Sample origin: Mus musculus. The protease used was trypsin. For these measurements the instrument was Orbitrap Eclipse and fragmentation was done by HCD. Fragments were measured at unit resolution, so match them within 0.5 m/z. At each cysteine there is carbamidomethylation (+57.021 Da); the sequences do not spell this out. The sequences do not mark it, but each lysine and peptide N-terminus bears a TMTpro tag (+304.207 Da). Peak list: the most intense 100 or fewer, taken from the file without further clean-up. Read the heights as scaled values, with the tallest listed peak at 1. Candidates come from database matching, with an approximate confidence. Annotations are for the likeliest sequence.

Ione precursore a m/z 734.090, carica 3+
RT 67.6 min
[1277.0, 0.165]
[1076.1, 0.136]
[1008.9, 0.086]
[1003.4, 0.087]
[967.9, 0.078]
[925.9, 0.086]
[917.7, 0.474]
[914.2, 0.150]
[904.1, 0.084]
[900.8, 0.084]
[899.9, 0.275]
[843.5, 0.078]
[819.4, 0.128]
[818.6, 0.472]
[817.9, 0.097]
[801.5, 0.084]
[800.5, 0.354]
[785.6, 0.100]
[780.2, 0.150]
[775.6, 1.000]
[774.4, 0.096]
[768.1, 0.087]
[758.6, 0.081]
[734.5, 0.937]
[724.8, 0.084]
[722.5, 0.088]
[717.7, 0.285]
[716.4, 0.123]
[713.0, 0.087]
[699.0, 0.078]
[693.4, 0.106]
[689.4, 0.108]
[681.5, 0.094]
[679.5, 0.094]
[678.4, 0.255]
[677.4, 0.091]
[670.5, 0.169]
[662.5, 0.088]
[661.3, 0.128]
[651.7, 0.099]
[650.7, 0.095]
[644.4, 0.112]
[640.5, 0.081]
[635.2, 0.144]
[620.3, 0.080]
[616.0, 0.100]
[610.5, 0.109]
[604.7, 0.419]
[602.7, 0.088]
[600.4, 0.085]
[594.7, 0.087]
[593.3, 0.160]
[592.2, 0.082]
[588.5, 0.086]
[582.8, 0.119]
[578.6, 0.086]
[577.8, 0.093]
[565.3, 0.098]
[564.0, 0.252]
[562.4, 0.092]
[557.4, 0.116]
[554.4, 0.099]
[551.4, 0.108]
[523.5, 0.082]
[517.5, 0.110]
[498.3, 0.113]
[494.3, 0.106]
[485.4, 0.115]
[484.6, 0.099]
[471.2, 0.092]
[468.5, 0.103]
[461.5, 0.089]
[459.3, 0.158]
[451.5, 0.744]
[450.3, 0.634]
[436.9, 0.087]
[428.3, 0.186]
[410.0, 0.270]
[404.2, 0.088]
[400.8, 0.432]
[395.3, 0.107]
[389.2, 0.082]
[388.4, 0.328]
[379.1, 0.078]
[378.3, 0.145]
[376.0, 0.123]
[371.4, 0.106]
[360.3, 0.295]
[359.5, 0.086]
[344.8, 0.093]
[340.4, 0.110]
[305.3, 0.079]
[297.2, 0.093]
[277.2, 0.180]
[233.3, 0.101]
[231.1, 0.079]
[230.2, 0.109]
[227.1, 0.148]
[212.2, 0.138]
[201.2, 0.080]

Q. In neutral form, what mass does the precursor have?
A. (m/z − 1.00728) × 3 = 2199.248 Da.

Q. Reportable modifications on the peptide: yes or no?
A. Negative.

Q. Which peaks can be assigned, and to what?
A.
451.5: y1 +K
678.4: y3 +NL
775.6: y4 +P
388.4: y4 2+
604.7: b3 +AID
717.7: b4 +L
818.6: b5 +T
917.7: b6 +V
800.5: b5-H2O
461.5: a2
679.5: y3 isotope
801.5: b5-H2O isotope

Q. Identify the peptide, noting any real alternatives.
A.
1. AIDLTVFETMPNLK: 99%

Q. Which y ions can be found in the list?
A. y1, y3 and y4.

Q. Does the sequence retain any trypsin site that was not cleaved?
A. None.

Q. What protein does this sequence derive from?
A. Leucine-rich repeat transmembrane neuronal protein 2 (Lrrtm2, Q8BGA3), residues 267 to 280.